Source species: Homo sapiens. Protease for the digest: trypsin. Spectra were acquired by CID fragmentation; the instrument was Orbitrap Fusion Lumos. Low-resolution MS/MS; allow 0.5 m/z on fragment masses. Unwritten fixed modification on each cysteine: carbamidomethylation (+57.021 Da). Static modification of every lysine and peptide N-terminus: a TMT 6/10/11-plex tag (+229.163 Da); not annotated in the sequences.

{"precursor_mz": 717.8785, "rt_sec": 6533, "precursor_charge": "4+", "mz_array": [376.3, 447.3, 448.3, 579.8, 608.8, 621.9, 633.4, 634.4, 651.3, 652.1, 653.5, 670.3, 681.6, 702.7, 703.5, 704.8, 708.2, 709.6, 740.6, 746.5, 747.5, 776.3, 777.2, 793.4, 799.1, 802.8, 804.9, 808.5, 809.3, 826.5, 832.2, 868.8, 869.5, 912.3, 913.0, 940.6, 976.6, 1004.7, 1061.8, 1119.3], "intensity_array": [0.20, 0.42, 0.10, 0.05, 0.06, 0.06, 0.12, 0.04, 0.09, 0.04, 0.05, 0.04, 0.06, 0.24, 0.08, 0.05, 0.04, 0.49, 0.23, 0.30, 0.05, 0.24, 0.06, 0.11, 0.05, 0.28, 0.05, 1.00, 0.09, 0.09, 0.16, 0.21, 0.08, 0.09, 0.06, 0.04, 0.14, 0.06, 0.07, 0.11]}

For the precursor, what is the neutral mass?
2867.485 Da, i.e. (m/z − 1.00728) × 4.

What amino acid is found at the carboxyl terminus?
Lysine, symbol K.

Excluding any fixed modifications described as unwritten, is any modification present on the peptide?
None.

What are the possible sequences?
1. GQIFRPDNFVFGQSGAGNNWAK	almost certain, 99%

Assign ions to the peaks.
y1 = 376.3; y2 = 447.3; y2 M+1 = 448.3; y3 = 633.4; y3 M+1 = 634.4; b10++ = 702.7; b11++ = 776.3; b13++ = 868.8; b14++ = 912.3; b15++ = 940.6; b17++ = 1004.7; b18++ = 1061.8

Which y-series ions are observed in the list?
y1, y2 and y3.

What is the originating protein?
Tubulin beta-4A chain (TUBB4A, P04350), residues 82 to 103; number of other genes with the same peptide: 4.

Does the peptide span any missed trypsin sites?
No.

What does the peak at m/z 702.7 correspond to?
m/z 702.7, ion b10++, the first 10 residues (GQIFRPDNFV), charge 2+.